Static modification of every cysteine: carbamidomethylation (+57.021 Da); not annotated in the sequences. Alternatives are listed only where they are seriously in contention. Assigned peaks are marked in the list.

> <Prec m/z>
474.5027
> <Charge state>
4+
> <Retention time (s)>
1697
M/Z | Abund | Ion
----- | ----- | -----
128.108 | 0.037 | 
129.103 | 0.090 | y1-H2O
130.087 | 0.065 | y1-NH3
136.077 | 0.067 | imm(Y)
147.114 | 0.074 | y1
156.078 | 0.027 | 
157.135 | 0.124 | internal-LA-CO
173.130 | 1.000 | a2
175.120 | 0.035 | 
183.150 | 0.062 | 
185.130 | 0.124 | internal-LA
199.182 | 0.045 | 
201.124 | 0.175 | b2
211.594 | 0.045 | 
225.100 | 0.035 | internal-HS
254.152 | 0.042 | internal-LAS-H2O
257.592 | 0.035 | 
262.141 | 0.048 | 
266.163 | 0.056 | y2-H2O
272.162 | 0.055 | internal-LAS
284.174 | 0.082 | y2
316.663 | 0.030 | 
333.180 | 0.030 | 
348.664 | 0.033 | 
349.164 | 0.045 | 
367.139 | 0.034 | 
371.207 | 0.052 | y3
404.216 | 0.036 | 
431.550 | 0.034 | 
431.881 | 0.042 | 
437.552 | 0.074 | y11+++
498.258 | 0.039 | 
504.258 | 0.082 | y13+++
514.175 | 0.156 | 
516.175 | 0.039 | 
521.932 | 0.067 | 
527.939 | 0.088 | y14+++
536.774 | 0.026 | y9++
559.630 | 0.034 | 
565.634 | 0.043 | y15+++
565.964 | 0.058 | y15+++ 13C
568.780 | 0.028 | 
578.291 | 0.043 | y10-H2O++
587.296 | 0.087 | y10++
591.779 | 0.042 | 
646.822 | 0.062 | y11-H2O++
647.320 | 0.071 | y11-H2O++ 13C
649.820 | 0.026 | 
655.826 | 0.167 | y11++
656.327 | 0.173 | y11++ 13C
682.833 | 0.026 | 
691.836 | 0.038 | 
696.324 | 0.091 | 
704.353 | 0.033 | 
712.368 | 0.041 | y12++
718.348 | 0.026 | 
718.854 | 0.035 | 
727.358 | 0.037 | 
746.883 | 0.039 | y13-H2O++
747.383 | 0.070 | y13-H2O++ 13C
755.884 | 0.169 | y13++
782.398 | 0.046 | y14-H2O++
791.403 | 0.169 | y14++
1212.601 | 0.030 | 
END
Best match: SLLASLHTSRSAYHSHK [confident]
Modified residues: none; Formula: C82H131N27O25; Calculated mass: 1893.9809 Da; Matched intensity: 72%

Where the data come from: The proteins were cleaved with trypsin. Precursors were fragmented using HCD; instrument: Orbitrap Exploris 480.